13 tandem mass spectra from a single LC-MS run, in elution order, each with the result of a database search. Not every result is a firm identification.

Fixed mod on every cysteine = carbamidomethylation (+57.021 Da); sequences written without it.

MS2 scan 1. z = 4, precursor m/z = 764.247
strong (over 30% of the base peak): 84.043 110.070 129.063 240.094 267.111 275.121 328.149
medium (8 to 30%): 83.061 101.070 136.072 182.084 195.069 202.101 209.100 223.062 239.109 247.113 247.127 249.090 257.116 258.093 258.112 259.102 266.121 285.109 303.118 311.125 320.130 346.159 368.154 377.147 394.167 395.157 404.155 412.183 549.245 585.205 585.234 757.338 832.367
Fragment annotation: nothing assigned
Call: no confident match

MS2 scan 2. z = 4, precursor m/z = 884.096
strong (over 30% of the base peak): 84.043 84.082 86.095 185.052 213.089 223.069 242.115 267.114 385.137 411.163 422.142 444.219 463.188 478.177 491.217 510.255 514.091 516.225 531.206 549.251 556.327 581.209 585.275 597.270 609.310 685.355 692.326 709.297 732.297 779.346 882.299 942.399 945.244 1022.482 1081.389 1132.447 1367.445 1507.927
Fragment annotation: nothing assigned
Call: none found

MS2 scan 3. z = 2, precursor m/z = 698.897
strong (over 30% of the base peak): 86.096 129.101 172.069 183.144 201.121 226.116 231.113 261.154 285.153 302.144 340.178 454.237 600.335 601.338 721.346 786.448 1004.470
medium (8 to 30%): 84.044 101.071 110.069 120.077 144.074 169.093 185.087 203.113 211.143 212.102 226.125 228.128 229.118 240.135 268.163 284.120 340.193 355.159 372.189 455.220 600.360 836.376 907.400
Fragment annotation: 261.154 -> y(2), 600.335 -> y(5), 786.448 -> y(7), 172.069 -> b(2), 285.153 -> b(3), 129.101 -> y(1)-18, 372.189 -> y(3)-18, 144.074 -> a(2), 84.044 -> Imm-E-18, 86.096 -> Imm-L/I, 101.071 -> Imm-Q
Call: NGLQVVSVPLENK (90%)

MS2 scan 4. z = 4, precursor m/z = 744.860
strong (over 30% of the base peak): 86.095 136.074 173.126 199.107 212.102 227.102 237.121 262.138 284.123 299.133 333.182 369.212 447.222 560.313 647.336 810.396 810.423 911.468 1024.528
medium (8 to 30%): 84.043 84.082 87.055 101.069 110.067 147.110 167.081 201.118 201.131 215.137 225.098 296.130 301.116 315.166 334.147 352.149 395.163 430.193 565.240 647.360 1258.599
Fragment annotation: 147.110 -> y(1), 262.138 -> y(2), 333.182 -> y(3), 447.222 -> y(4), 560.313 -> y(5), 647.336 -> y(6), 810.396 -> y(7), 911.468 -> y(8), 1024.528 -> y(9), 201.118 -> b(2), 315.166 -> y(3)-18, 430.193 -> y(4)-17, 1258.599 -> y(23)-18(2+), 173.126 -> a(2), 199.107 -> internal-PE-28, 212.102 -> internal-NP, 215.137 -> internal-LT, 225.098 -> internal-HS, 227.102 -> internal-PE, 284.123 -> internal-PEG, 299.133 -> internal-PNS, 301.116 -> internal-NAD, 352.149 -> internal-TYS, 84.043 -> Imm-E-18, 84.082 -> Imm-K-17, 86.095 -> Imm-L/I, 87.055 -> Imm-N, 101.069 -> Imm-Q, 136.074 -> Imm-Y
Call: SLQNM(ox)THSTQNPNSPEGLLTYSLNADK (90%)

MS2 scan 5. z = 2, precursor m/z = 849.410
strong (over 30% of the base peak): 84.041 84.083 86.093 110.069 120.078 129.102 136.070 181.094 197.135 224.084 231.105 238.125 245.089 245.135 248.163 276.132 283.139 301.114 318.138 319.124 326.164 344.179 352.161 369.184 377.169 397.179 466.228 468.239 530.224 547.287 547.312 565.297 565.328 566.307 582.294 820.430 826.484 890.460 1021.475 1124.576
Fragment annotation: nothing assigned
Call: not identified

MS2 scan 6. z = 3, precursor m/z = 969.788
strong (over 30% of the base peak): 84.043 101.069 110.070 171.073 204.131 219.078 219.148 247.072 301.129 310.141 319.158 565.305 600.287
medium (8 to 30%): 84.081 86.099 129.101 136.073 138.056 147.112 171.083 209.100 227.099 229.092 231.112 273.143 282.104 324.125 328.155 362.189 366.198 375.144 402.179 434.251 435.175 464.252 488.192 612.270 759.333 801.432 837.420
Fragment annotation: 147.112 -> y(1), 204.131 -> y(2), 319.158 -> y(3), 565.305 -> y(5), 801.432 -> y(7), 247.072 -> b(2), 375.144 -> b(3), 129.101 -> y(1)-18, 219.078 -> a(2), 402.179 -> internal-TYH, 84.043 -> Imm-E-18, 84.081 -> Imm-K-17, 86.099 -> Imm-L/I, 101.069 -> Imm-Q, 110.070 -> Imm-H, 136.073 -> Imm-Y
Call: DMQFNDTTAHIEVNPETYHVFVDGK (90%)

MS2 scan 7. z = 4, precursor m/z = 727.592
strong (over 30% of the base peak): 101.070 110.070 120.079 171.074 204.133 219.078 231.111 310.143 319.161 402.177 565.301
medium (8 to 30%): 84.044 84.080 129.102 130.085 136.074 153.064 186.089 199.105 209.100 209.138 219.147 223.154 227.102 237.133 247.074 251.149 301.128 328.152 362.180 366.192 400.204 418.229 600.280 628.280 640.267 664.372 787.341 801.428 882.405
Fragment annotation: 204.133 -> y(2), 319.161 -> y(3), 418.229 -> y(4), 565.301 -> y(5), 664.372 -> y(6), 801.428 -> y(7), 247.074 -> b(2), 129.102 -> y(1)-18, 130.085 -> y(1)-17, 219.078 -> a(2), 199.105 -> internal-PE-28, 209.100 -> internal-AH, 209.138 -> internal-HV-28, 223.154 -> internal-HI-28, 227.102 -> internal-PE, 237.133 -> internal-HV, 251.149 -> internal-HI, 301.128 -> internal-YH, 310.143 -> internal-PET-18, 328.152 -> internal-PET, 400.204 -> internal-YHV, 402.177 -> internal-TYH, 628.280 -> internal-PETYH, 84.044 -> Imm-E-18, 84.080 -> Imm-K-17, 101.070 -> Imm-Q, 110.070 -> Imm-H, 120.079 -> Imm-F, 136.074 -> Imm-Y
Call: DMQFNDTTAHIEVNPETYHVFVDGK (90%)

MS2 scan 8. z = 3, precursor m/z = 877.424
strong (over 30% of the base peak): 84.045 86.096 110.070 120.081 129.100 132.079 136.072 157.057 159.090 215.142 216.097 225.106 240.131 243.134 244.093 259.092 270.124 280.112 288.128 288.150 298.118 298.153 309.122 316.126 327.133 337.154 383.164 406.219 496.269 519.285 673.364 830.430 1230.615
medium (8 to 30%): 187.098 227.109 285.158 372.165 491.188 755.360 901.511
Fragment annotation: 406.219 -> y(3), 519.285 -> y(4), 830.430 -> y(7), 1230.615 -> y(11), 316.126 -> b(2), 129.100 -> y(1)-18, 298.118 -> b(2)-18, 288.128 -> a(2), 244.093 -> internal-DGA, 285.158 -> internal-QGV, 383.164 -> internal-ASSH, 84.045 -> Imm-E-18, 86.096 -> Imm-L/I, 110.070 -> Imm-H, 159.090 -> Imm-W
Call: EWIEESQGVDGAVSEIASSHLCVK (60%)

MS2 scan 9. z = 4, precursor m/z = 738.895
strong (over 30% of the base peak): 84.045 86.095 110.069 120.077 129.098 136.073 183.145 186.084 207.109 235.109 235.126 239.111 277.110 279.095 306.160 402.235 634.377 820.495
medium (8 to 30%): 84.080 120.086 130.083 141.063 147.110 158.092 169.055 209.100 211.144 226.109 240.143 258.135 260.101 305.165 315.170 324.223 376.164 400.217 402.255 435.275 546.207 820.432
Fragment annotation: 147.110 -> y(1), 402.235 -> y(4), 820.495 -> y(8), 130.083 -> y(1)-17, 169.055 -> b(2)-18, 546.207 -> b(5)-18, 258.135 -> a(3), 306.160 -> internal-PHA, 324.223 -> internal-PIL, 84.045 -> Imm-E-18, 84.080 -> Imm-K-17, 86.095 -> Imm-L/I, 110.069 -> Imm-H, 136.073 -> Imm-Y
Call: EGVYDLSFEPILALNANASKPHALPSAK (60%)

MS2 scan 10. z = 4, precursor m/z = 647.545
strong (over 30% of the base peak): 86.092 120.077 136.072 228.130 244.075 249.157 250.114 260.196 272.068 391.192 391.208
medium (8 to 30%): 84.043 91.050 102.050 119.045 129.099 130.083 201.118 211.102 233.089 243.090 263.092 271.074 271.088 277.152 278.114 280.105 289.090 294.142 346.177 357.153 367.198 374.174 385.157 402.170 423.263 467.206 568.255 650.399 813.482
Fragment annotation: 260.196 -> y(2), 423.263 -> y(3), 650.399 -> y(5), 813.482 -> y(6), 289.090 -> b(2), 402.170 -> b(3), 130.083 -> y(1)-17, 271.088 -> b(2)-18, 272.068 -> b(2)-17, 385.157 -> b(3)-17, 374.174 -> a(3), 391.192 -> internal-YLN, 84.043 -> Imm-E-18
Call: QCITTENCFDNYDLYLNYIK (90%)

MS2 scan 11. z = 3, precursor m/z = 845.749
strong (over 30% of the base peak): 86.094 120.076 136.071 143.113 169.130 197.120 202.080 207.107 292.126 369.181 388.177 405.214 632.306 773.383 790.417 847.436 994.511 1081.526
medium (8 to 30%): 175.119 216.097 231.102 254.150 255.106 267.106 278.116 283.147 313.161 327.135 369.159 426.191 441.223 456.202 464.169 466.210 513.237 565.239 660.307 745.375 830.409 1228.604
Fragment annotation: 175.119 -> y(1), 405.214 -> y(3), 790.417 -> y(7), 847.436 -> y(8), 994.511 -> y(9), 1081.526 -> y(10), 1228.604 -> y(11), 830.409 -> b(9), 388.177 -> y(3)-17, 773.383 -> y(7)-17, 254.150 -> internal-PVG, 369.181 -> internal-PVGD, 513.237 -> internal-PVGDSG, 86.094 -> Imm-L/I
Call: GIPVGDSGFIYNSFSFGGNTLTER (90%)

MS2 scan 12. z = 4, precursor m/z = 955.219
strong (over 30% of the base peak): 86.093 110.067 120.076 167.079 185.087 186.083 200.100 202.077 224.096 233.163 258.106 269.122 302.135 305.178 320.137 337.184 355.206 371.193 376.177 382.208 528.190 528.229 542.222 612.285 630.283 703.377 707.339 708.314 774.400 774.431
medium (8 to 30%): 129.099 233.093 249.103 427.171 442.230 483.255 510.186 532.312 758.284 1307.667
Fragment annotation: 305.178 -> y(3), 200.100 -> b(2), 129.099 -> y(1)-18, 269.122 -> b(3)-18, 382.208 -> b(4)-18, 483.255 -> b(5)-18, 630.283 -> b(6)-18
Call: QASITM(ox)GPSGNGGAAGAFLDAALAQHVFNSANAGNDLSAK (60%)

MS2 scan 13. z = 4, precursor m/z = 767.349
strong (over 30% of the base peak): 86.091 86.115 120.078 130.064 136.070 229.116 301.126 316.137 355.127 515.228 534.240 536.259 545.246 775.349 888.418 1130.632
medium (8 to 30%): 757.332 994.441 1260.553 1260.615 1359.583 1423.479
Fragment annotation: 545.246 -> y(4), 775.349 -> y(6), 888.418 -> y(7), 1260.553 -> y(10), 1359.583 -> y(11), 757.332 -> y(6)-18, 316.137 -> b(3)-18, 120.078 -> Imm-F
Call: FEGYDLSDIMQGFGFVEENLTECTHK (60%)

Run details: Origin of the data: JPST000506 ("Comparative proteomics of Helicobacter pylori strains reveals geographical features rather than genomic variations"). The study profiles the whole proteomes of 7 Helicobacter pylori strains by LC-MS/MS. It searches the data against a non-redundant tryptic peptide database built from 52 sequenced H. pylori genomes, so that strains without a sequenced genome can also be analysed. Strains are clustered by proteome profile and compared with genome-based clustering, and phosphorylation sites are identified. Conditions of this sample: organism: Helicobacter pylori. Proteins were cut into peptides with trypsin.